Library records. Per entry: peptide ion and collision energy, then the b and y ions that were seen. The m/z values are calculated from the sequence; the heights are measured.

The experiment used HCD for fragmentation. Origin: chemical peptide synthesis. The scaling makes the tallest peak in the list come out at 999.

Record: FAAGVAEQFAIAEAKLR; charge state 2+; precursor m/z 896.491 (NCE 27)
175.1190	183	y1
219.1128	216	b2
288.2030	159	y2
290.1499	91	b3
347.1714	367	b4
416.2980	130	y3
446.2398	303	b5
487.3351	258	y4
517.2769	236	b6
616.3777	176	y5
646.3195	178	b7
673.8750	256	y12 2+
687.4148	576	y6
751.9199	363	y14 2+
774.3781	138	b8
787.4385	498	y15 2+
800.4988	386	y7
822.9570	133	y16 2+
871.5359	526	y8
921.4465	176	b9
992.4836	79	b10
1018.6044	679	y9
1105.5676	89	b11
1146.6630	592	y10
1275.7056	576	y11
1305.6473	49	b13
1346.7427	999	y12
1445.8110	85	y13
1502.8325	125	y14
1573.8696	68	y15
1617.8635	68	b16

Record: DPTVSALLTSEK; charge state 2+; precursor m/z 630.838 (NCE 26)
147.1128	86	y1
213.0870	101	b2
276.1554	17	y2
314.1347	275	b3
363.1874	64	y3
413.2031	118	b4
464.2351	108	y4
500.2351	64	b5
524.7979	25	y10 2+
571.2722	38	b6
573.3243	139	y11 2+
577.3192	126	y5
684.3563	54	b7
690.4033	113	y6
761.4404	168	y7
797.4404	26	b8
848.4724	999	y8
898.4880	13	b9
947.5408	248	y9
1048.5885	148	y10

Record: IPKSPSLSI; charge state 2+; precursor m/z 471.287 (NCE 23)
132.1019	106	y1
211.1441	51	b2
219.1339	309	y2
305.6816	5	b6 2+
332.2180	10	y3
339.2391	14	b3
362.2236	29	b7 2+
405.7396	195	b8 2+
414.7449	999	y8 2+
419.2500	2	y4
426.2711	13	b4
516.3028	16	y5
523.3239	3	b5
603.3348	16	y6
610.3559	39	b6
723.4399	141	b7
731.4298	75	y7
810.4720	91	b8
828.4825	240	y8

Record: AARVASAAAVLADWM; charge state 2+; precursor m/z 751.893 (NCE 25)
150.0583	29	y1
299.1826	12	b3
336.1376	469	y2
349.7008	13	b8 2+
385.2194	128	b9 2+
434.7536	454	b10 2+
451.1646	125	y3
469.2881	45	b5
491.2956	461	b11 2+
522.2017	90	y4
526.8142	222	b12 2+
556.3202	24	b6
584.3276	237	b13 2+
627.3573	59	b7
635.2858	216	y5
677.3673	284	b14 2+
698.3944	138	b8
734.3542	48	y6
769.4315	296	b9
805.3913	34	y7
868.4999	798	b10
981.5840	386	b11
1052.6211	337	b12
1167.6481	999	b13
1353.7274	21	b14